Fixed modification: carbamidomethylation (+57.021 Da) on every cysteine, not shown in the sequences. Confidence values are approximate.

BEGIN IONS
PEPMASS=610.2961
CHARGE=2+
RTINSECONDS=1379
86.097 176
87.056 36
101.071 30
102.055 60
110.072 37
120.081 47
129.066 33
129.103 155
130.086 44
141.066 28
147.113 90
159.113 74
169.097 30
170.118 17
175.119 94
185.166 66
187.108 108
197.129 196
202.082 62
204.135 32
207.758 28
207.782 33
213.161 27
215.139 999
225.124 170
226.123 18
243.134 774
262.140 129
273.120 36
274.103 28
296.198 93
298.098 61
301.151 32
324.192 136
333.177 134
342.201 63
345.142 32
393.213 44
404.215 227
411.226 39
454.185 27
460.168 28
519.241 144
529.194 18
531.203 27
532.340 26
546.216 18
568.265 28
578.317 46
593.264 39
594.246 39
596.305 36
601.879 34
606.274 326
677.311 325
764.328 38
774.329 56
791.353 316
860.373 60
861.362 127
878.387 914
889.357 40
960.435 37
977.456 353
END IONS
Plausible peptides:
- ELVSNASDAADK (99%)
Modified residues: none
Precursor mass error: +4.0 ppm
Explained intensity: 84%
Backbone bonds with an ion: 10 of 11
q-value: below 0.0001
Residues the ladder does not order: E1-L2
What each peak is:
- imm(L/I), 86.097
- imm(N), 87.056
- a1, 102.055
- y1-H2O, 129.103
- y1-NH3, 130.086
- y1, 147.113
- internal-VS-CO, 159.113
- internal-VS-H2O, 169.097
- internal-LV-CO, 185.166
- internal-VS, 187.108
- internal-SN, 202.082
- internal-LV, 213.161
- a2, 215.139
- b2-H2O, 225.124
- b2, 243.134
- y2, 262.140
- internal-SNA, 273.120
- internal-ASD, 274.103
- internal-VSN, 301.151
- b3-H2O, 324.192
- y3, 333.177
- b3, 342.201
- internal-ASDA, 345.142
- y4, 404.215
- b4-H2O, 411.226
- y5, 519.241
- b6-H2O, 596.305
- y6, 606.274
- y7, 677.311
- y8-NH3, 774.329
- y8, 791.353
- y9-H2O, 860.373
- y9-NH3, 861.362
- y9, 878.387
- y10-NH3, 960.435
- y10, 977.456

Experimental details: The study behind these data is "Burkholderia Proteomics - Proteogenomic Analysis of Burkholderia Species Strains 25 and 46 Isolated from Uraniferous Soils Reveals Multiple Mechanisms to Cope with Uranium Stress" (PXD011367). The sample comes from Burkholderia sp. H5.7(2011). The sample: strain: SRS-46; genome: SAMN08567954; material: cells; treatment: untreated (no uranium); dose: 0 µM uranium; time: 1 day; medium: 4 M medium with 0.04% yeast extract. Digestion enzyme: trypsin. Which instrument? Q Exactive.